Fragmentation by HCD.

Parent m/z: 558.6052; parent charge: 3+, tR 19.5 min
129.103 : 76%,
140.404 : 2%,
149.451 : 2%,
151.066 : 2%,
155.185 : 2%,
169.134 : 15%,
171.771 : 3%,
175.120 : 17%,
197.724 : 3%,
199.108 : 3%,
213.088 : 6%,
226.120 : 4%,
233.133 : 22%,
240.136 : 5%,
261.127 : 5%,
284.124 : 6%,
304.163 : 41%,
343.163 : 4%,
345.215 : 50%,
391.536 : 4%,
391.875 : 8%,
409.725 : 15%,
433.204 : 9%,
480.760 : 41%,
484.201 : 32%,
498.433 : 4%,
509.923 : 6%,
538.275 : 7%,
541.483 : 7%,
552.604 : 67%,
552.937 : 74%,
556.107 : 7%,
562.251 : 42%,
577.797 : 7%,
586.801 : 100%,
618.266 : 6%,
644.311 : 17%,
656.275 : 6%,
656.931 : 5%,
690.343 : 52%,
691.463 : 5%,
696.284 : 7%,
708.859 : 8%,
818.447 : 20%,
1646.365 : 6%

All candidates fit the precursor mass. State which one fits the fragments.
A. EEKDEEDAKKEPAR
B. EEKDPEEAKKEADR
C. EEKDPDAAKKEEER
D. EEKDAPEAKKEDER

C, i.e. EEKDPDAAKKEEER.

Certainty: 99%
Assigned peaks:
y1: 175.12
y2: 304.16
y3: 433.20
y4: 562.25
y5: 690.34
y6: 818.45
y6 2+: 409.73
y8 2+: 480.76
y9 2+: 538.28
y10 2+: 586.80
y11 2+: 644.31
y10-H2O 2+: 577.80
b4-H2O: 484.20
b6-H2O: 696.28
prec-H2O 3+: 552.60
prec-NH3 3+: 552.94
int(DP): 213.09
int(PDA): 284.12